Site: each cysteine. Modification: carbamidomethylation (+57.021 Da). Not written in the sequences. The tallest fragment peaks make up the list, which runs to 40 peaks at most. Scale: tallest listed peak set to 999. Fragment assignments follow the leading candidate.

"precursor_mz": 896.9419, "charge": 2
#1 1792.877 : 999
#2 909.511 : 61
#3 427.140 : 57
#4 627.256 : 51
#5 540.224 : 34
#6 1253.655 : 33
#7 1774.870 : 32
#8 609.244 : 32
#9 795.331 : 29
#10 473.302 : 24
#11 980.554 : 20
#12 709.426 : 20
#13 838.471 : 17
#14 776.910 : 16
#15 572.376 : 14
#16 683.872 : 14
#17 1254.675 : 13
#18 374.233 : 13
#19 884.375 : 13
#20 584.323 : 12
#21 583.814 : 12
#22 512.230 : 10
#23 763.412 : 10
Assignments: y4+ 374.233; b4+ 427.140; y5+ 473.302; a5+ 512.230; b5+ 540.224; y6+ 572.376; y11++ 583.814; b6-H2O+ 609.244; b6+ 627.256; y13++ 683.872; y7+ 709.426; y15++ 776.910; b7-H2O+ 795.331; y8+ 838.471; b8+ 884.375; y9+ 909.511; y10+ 980.554; y12+ 1253.655; precursor+ 1792.877
Candidate: [Gln->pyro-Glu]-QEGELSWAAEHVVGVAK
ID confidence: almost certain, 99%
Mass error: -5.5 ppm | Bond coverage: 11 of 16 | Measured neutral mass: 1791.869 Da | Residues the ladder does not order: Q1-E2, G3-E4, G14-K17

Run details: The peptides come from proteins digested with trypsin.